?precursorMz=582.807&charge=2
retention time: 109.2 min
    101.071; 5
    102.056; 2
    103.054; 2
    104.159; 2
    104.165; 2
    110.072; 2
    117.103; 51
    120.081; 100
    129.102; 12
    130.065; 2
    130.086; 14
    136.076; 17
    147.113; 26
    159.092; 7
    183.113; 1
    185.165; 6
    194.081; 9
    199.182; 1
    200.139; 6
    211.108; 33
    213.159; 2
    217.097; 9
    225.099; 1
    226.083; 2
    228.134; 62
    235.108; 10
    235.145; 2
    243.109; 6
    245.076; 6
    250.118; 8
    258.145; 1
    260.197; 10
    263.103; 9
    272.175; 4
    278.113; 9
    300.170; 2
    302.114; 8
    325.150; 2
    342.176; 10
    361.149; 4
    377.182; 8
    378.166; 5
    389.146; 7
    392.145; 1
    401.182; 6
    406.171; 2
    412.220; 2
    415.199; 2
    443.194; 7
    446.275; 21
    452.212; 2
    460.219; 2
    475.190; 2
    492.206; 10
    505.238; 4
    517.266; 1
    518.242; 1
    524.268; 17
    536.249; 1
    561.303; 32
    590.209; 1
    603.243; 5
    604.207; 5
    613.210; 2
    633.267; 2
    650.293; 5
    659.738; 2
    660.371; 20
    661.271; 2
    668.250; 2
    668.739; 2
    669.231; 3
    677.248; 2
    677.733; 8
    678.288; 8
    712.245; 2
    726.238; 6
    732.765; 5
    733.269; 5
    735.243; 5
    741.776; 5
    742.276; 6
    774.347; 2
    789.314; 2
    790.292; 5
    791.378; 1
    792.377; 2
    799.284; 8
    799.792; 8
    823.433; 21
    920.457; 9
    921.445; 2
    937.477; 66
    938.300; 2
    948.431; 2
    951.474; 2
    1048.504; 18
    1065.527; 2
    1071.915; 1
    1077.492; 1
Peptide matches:
- VQNYVDWIK (99%)
PTMs: none
Molecular formula: C55H81N13O15
Explained intensity: 57%
Backbone bonds with an ion: 8 of 8
Protein match: Complement C1s (C1S, F7EI47)
Species: Macaca mulatta
Peak assignments: {"101.071": "imm Q", "129.102": "y(1)-H2O", "130.086": "y(1)-NH3", "136.076": "imm Y", "147.113": "y(1)", "159.092": "imm W", "200.139": "a(2)", "211.108": "b(2)-NH3", "228.134": "b(2)", "243.109": "QN internal", "250.118": "NY-CO internal", "260.197": "y(2)", "272.175": "WI-CO internal", "278.113": "NY internal", "300.170": "WI internal", "302.114": "DW internal", "325.150": "b(3)-NH3", "342.176": "b(3)", "377.182": "NYV internal", "378.166": "YVD internal", "401.182": "VDW internal", "406.171": "QNY internal", "412.220": "y(6)++", "415.199": "DWI internal", "446.275": "y(3)", "492.206": "NYVD internal", "505.238": "b(4)", "524.268": "y(8)-H2O++", "561.303": "y(4)", "660.371": "y(5)", "823.433": "y(6)", "920.457": "y(7)-NH3", "937.477": "y(7)", "1048.504": "y(8)-NH3", "1065.527": "y(8)"}

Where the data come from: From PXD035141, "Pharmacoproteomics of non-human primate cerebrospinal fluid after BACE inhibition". Taxonomy: Macaca mulatta. Conditions of this sample: material: cerebrospinal fluid. Proteolysis: trypsin. The measurements used Q Exactive as the mass spectrometer and HCD for fragmentation.